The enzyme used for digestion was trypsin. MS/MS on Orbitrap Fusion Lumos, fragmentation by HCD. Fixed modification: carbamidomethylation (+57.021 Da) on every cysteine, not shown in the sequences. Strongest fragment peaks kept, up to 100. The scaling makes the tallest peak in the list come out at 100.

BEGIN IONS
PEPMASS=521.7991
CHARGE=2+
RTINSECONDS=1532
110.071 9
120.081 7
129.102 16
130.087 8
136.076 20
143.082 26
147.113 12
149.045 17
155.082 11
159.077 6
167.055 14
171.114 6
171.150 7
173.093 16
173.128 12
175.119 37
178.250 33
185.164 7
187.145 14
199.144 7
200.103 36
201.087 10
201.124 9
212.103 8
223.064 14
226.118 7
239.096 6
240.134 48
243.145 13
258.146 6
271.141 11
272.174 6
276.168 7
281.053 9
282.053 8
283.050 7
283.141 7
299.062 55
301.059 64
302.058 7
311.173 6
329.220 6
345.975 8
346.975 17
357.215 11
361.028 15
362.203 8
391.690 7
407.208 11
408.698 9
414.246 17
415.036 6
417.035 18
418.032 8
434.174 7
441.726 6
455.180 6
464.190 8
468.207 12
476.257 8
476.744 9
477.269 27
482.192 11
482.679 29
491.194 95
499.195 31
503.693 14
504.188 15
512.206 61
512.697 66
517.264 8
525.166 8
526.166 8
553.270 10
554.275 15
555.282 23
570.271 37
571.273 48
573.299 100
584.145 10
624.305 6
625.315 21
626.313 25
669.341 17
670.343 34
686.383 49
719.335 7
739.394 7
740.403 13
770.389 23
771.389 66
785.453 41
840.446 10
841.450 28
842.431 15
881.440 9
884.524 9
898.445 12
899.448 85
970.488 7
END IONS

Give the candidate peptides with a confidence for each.
1. GTVVLPNGTGK | 0.99

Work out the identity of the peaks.
mz,ion
147.113,y1 +K
362.203,y4 +GTG
573.299,y6 +PN
686.383,y7 +L
785.453,y8 +V
884.524,y9 +V
159.077,b2 +GT
258.146,b3 +V
357.215,b4 +V
129.102,y1-H2O
130.087,y1-NH3
240.134,b3-H2O
329.220,a4
Likely interfering peptide: AAGATVYMTR [z=2] - b2 143.082, y1 175.119, b3 200.103, b4 271.141, y2 276.168, y3 407.208, y4 570.271, y5 669.341, y6 770.389, y8 898.445